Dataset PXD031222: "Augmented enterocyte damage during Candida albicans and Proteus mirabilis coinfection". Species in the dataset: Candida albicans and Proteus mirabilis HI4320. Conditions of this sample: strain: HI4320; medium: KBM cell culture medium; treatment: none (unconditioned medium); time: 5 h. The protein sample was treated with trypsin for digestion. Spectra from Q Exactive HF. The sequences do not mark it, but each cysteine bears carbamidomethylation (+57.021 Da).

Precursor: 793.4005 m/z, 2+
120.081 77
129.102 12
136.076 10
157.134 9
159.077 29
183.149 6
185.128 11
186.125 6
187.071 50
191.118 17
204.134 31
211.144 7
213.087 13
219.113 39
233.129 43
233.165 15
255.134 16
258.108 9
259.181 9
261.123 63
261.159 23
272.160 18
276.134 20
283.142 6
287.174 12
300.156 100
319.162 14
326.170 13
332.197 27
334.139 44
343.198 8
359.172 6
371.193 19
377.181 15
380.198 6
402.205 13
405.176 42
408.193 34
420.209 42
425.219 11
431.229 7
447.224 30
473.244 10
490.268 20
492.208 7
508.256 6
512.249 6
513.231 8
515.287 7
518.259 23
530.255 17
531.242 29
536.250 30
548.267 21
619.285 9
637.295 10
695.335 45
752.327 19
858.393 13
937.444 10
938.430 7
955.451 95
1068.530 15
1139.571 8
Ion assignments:
y2	204.134
y3	319.162
y4	420.209
y5	548.267
y6	695.335
y7	858.393
y8	955.451
y9	1068.530
y10	1139.571
b2	187.071
b3	300.156
b4	447.224
b5	518.259
y1-H2O	129.102
y2-H2O	186.125
y5-H2O	530.255
y5-NH3	531.242
y8-H2O	937.444
y8-NH3	938.430
a2	159.077
a3	272.160
a5	490.268
int. AI-CO	157.134
int. LP-CO	183.149
int. AI	185.128
int. FA-CO	191.118
int. LP	211.144
int. FA	219.113
int. PY-CO	233.129
int. IF-CO	233.165
int. PY	261.123
int. IF	261.159
int. FQ	276.134
int. AIF	332.197
int. FQT-H2O	359.172
int. FQT	377.181
int. PYF	408.193
int. FQTD	492.208
int. PYFQ	536.250
int. PYFQT	637.295
int. PYFQTD	752.327
immonium F	120.081
immonium Y	136.076
Suggested sequence: DAIFALPYFQTDGK - 99%
Mods: none; Formula: C75H108N16O22; Calculated mass: 1584.7824 Da; Precursor error: +2.5 ppm; Share of listed intensity explained: 81%; Bonds covered: 11 of 13; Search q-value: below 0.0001; Protein match: Periplasmic chaperone PpiD (ppiD, B4EU57); Position in protein: 119-132; Organism: Proteus mirabilis; Precursor neutral mass: 1584.786 Da; Stretches of unproven order: D1-A2, G13-K14